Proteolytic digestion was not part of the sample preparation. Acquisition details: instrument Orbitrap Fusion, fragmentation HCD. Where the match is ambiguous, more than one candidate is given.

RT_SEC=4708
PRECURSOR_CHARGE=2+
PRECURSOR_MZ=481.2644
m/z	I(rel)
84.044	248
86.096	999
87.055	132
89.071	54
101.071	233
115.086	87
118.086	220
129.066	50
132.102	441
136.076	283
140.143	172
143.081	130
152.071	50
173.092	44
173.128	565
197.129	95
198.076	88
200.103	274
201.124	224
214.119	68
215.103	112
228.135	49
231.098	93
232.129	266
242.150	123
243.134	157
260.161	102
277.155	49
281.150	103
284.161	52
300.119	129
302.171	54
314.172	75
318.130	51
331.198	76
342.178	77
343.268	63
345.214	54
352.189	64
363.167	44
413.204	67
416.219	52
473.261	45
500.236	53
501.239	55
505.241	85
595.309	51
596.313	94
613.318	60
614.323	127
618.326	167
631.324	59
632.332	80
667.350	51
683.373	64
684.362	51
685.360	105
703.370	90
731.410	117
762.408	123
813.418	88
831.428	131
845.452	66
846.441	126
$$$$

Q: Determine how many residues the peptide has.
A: 9 residues.

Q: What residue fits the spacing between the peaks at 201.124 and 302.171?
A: Subtraction gives 101.047, which matches the residue mass of threonine (T) (101.048).

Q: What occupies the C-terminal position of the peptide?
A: Residue: leucine or isoleucine (L/I).

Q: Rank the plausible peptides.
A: SLTESIAQL
Confidence: 99%

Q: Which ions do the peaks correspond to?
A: y1 132.102, y2 260.161, y3 331.198, b2 201.124, b3 302.171, y2-H2O 242.150, y2-NH3 243.134, y3-NH3 314.172, b3-H2O 284.161, b4-H2O 413.204, b5-H2O 500.236, b6-H2O 613.318, b7-H2O 684.362, a2 173.128, internal TES-H2O 300.119, internal TES 318.130, imm. E-H2O 84.044, imm. L/I 86.096, imm. Q 101.071